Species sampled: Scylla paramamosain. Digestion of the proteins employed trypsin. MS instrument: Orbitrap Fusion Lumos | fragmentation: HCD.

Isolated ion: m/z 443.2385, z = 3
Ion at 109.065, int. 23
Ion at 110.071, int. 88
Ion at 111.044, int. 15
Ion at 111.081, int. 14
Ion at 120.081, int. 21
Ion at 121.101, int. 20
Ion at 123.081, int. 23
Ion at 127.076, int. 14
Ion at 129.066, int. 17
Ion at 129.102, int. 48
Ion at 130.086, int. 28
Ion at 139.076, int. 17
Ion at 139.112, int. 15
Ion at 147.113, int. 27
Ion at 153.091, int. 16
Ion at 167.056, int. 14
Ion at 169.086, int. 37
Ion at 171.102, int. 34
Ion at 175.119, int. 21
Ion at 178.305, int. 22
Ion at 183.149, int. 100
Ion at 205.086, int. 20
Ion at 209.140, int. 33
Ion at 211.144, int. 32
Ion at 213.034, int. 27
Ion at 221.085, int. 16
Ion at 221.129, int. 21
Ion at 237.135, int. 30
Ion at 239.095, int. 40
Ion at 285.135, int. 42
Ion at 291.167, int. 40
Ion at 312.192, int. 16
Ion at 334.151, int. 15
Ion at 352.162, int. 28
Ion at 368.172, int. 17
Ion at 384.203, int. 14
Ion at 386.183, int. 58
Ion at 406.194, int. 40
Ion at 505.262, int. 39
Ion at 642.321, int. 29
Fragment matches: imm. H = 110.071; imm. F = 120.081; b2 = 129.066; y1-H2O = 129.102; y1-NH3 = 130.086; y1 = 147.113; y3 = 291.167; internal-PLT = 312.192; internal-HVD = 352.162; internal-TFH-H2O = 368.172; internal-FHV = 384.203; internal-TFH = 386.183; y4 = 406.194; y5 = 505.262; y6 = 642.321
Putative peptide: AGVPLTFHVDGSK
Probability correct: 99%
Could also be: none close
Modified residues: none
Chemical formula: C60H94N16O18
Calculated monoisotopic mass: 1326.6932 Da
Intensity explained: 44%
Backbone bonds with an ion: 6 of 12
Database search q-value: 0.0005
Species: Scylla paramamosain
Neutral mass: 1326.694 Da
Residues the ladder does not order: A1-G2, V3-F7, G11-S12